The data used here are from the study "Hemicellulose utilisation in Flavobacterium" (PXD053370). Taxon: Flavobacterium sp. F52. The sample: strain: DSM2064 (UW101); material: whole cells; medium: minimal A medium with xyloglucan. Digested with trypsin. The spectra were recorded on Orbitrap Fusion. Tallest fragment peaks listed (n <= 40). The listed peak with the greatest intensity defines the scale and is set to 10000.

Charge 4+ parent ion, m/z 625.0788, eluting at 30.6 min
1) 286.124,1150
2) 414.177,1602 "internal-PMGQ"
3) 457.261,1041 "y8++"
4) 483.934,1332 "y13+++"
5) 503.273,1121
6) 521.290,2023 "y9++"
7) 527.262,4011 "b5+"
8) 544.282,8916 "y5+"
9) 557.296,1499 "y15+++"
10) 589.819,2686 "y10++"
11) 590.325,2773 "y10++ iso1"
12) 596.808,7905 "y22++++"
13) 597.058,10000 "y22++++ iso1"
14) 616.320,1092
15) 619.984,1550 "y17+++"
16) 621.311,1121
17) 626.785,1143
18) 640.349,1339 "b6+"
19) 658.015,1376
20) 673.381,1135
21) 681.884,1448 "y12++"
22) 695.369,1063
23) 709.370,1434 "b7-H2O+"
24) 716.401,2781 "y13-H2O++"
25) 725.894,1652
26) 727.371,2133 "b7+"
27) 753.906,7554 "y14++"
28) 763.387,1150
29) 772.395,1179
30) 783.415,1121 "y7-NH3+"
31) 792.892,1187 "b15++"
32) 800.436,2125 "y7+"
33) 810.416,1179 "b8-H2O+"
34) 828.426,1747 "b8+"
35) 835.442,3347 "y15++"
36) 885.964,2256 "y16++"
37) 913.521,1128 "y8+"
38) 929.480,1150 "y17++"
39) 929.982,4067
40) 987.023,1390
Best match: IPMGQLSTYGSIAHQIQKPNASR
Confidence: 95%
Could also be: none
Theoretical neutral mass: 2496.2907 Da
Explained intensity: 81%
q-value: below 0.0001
Precursor neutral mass: 2496.286 Da
Residues whose order the peaks leave open: P2-Q5, I12-A13, Q17-K18, P19-R23